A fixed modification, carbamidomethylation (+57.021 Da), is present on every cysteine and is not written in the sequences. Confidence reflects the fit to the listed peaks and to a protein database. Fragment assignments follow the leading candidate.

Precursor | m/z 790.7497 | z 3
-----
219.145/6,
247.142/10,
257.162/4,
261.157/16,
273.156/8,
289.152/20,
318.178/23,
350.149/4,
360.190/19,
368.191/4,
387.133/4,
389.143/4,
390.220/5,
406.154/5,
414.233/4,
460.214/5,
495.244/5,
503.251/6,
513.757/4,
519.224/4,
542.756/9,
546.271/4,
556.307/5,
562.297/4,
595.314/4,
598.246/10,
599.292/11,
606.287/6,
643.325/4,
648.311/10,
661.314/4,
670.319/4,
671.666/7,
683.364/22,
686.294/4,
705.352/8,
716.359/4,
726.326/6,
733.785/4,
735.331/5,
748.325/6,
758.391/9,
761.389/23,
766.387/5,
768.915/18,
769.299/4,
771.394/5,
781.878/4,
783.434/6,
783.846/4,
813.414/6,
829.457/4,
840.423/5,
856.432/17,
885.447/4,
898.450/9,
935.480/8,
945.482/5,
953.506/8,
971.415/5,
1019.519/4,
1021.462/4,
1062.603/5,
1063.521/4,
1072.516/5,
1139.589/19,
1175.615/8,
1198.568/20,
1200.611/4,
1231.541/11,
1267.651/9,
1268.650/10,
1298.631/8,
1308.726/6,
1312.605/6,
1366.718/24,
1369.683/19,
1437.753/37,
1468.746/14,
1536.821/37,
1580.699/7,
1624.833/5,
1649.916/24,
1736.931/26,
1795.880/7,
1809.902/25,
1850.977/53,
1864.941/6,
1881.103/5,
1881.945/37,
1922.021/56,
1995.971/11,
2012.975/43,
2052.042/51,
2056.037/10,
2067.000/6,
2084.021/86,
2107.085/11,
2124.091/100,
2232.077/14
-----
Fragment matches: 2124.09 = y(19); 1922.02 = y(17); 1850.98 = y(16); 1437.75 = y(12); 1536.82 = y(13); 1736.93 = y(15); 1649.92 = y(14); 1366.72 = y(11); 761.39 = y(6); 318.18 = b(3); 1139.59 = y(9); 768.92 = y(13)^2; 2107.09 = y(19)-NH3; 247.14 = b(2); 648.31 = y(5); 1268.65 = y(10) iso1; 1267.65 = y(10); 898.45 = y(7); 1864.94 = b(17)-H2O; 219.15 = a(2); 350.15 = internal-FAM; 414.23 = internal-NSLV; 513.76 = y(8)^2
Best candidate: VFAMANSLVAVQIQHICEAIR
Confidence in the match: 0.99
Competing matches: nothing close
Chemical formula: C104H172N30O29S2; Calculated mass: 2369.2348 Da; Explained intensity: 41%; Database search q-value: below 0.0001; Neutral mass: 2369.227 Da; Order not fixed by the main ion series: V1-F2, C17-R21

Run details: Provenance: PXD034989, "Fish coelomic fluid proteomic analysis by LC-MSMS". Proteolysis was carried out with trypsin. The measurements were made on timsTOF Pro.